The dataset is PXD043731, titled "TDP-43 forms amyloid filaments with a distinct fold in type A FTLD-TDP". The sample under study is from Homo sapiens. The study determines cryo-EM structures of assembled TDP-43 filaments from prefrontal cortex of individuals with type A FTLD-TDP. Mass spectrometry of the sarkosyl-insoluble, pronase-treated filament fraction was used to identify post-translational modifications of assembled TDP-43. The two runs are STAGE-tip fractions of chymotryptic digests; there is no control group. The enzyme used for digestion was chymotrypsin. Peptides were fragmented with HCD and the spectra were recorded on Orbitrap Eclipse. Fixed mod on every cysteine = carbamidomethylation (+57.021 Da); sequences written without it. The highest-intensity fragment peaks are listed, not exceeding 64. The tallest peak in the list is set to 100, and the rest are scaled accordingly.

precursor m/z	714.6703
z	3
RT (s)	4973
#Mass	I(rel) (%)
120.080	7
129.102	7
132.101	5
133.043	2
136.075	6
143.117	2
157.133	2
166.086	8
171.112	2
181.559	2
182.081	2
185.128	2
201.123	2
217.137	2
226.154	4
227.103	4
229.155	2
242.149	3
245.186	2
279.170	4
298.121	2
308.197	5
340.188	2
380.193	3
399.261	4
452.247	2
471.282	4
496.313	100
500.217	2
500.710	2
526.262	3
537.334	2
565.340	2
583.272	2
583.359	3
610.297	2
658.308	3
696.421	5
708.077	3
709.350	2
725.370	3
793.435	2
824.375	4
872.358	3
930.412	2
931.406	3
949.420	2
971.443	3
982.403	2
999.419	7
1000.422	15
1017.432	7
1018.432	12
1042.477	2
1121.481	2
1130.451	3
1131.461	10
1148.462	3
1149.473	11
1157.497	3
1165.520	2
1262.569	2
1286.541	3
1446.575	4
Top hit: VWNTHADFADECPKPELL
Confidence in the match: 90%
Mods: only the fixed ones | Theoretical neutral mass: 2140.9888 Da | Explained intensity: 14% | Cleavages seen: 10 of 17 | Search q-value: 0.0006 | Protein match: Ran-specific GTPase-activating protein (RANBP1, P43487) | Residues: 121-138 | Species: Homo sapiens | Precursor neutral mass: 2140.989 Da | Residues the ladder does not order: V1-A6, P13-K14, P15-E16
Fragment assignments:
120.080,Imm-F
132.101,y(1)
133.043,Imm-C(cam)
245.186,y(2)
471.282,y(4)
696.421,y(6)
709.350,b(6)
824.375,b(7)
949.420,b(16)(2+)
971.443,b(8)
1042.477,b(9)
1157.497,b(10)
1286.541,b(11)
1446.575,b(12)